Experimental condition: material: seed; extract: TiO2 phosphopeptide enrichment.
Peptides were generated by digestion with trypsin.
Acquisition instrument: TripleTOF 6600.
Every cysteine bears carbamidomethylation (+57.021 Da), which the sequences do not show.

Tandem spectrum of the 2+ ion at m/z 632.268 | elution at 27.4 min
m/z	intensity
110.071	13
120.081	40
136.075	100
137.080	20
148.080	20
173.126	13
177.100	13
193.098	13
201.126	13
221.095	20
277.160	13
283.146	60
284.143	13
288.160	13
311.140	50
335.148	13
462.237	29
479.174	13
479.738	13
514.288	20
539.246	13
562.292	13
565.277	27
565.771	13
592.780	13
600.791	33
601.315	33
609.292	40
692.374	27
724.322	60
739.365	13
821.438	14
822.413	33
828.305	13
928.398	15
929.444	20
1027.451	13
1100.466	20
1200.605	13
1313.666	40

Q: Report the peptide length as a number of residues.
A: It contains 11 residues.

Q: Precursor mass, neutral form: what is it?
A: Using (m/z − 1.00728) × 2, the mass is 1262.521 Da.

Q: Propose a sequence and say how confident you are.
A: YGDGFDFSAER 0.99

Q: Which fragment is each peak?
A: 462.237 y4, 609.292 y5, 724.322 y6, 928.398 y8, 1100.466 y10, 221.095 b2, 193.098 a2, 120.081 imm. F, 136.075 imm. Y, 137.080 imm. Y M+1

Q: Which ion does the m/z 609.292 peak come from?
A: m/z 609.292 corresponds to y5, i.e. the last 5 residues (FSAER), charge 1+.

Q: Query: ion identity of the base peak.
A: Peak at m/z 136.075, assigned imm. Y: the immonium ion of tyrosine.

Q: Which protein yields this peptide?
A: L-galactose dehydrogenase (LOC101495571, A0A1S2YHH3), residues 107 to 117.